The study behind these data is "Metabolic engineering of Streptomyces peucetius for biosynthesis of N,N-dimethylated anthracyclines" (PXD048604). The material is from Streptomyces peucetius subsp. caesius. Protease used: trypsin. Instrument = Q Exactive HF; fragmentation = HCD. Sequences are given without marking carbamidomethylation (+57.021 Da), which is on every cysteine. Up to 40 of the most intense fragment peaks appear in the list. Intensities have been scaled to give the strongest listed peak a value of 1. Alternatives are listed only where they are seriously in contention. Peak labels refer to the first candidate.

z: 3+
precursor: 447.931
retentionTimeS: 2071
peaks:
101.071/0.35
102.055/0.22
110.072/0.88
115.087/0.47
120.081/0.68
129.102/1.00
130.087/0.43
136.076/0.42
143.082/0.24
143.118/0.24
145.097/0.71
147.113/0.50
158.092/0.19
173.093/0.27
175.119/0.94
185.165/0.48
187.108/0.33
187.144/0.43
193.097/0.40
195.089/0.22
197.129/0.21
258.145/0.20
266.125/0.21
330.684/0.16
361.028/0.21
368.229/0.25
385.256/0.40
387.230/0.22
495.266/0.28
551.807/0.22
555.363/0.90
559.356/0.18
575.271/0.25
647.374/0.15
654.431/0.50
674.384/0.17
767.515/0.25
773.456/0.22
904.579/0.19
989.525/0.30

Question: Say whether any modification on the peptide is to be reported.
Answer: No modification to report.

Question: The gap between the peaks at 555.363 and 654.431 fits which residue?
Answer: The step is 99.068; valine (V) has residue mass 99.068 and matches it.

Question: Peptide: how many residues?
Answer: A total of 13 residues.

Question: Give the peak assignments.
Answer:
imm(H)	110.072
a2	145.097
y1-NH3	158.092
b2	173.093
y1	175.119
int(AGH)	266.125
y3-NH3	368.229
y3	385.256
y5	555.363
b6	575.271
y6	654.431
y7	767.515
y8	904.579

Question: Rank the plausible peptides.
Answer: TAGHAHLVGLPIR
Match confidence: 99%

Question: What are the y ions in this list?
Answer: y1, y3, y5, y6, y7 and y8.

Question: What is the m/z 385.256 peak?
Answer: Peak m/z 385.256 -> y3: the last 3 residues (PIR), charge 1+.

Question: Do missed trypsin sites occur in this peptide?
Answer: Zero missed sites.

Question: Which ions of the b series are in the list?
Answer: b2 and b6.